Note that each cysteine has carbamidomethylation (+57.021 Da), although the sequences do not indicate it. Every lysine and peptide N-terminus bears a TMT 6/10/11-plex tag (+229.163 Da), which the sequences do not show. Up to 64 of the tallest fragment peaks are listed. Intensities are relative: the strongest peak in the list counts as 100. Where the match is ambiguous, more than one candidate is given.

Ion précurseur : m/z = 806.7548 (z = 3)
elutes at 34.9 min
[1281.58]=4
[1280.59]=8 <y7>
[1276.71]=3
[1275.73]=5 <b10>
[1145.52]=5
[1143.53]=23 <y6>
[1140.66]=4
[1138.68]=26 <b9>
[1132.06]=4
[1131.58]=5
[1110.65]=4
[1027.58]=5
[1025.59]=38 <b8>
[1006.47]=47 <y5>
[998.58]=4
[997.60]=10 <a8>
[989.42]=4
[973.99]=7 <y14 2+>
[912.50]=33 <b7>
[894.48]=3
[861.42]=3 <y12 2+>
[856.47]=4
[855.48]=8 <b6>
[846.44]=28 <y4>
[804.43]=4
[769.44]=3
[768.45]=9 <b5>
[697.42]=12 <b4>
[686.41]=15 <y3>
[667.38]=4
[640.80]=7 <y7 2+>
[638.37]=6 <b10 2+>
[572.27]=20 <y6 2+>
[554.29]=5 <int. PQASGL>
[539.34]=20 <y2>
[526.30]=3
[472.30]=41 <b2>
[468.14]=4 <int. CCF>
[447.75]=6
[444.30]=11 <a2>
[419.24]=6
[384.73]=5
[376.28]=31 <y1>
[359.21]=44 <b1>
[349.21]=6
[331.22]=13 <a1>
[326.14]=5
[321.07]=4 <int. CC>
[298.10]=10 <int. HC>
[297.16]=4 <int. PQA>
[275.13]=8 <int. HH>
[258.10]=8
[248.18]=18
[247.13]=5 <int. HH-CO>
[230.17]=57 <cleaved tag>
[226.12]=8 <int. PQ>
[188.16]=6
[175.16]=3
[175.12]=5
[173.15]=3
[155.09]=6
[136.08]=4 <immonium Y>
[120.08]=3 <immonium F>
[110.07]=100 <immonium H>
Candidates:
1. ELPQASGLLHHCCFYK (almost certain)
Molecular formula: C103[13C]8H170N26[15N]2O28S2; Monoisotopic mass: 2417.2390 Da; Bond coverage: 14 of 15; Order not fixed by the main ion series: P3-Q4

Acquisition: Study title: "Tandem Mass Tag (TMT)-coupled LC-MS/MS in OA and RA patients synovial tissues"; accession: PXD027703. The sample comes from Homo sapiens. Synovial tissue lysed in SDT buffer (SDS, Tris, DTT), trypsin digestion, TMT labelling, high pH reversed-phase fractionation into fractions, LC-MS/MS on Q Exactive. Sample details: run type: fraction series; material: synovial tissue; mixed groups: rheumatoid arthritis pools and osteoarthritis pools; extract: high pH reversed-phase peptide fraction. Proteins were subjected to digestion with trypsin. Peptides were fragmented with HCD and the spectra were recorded on Q Exactive.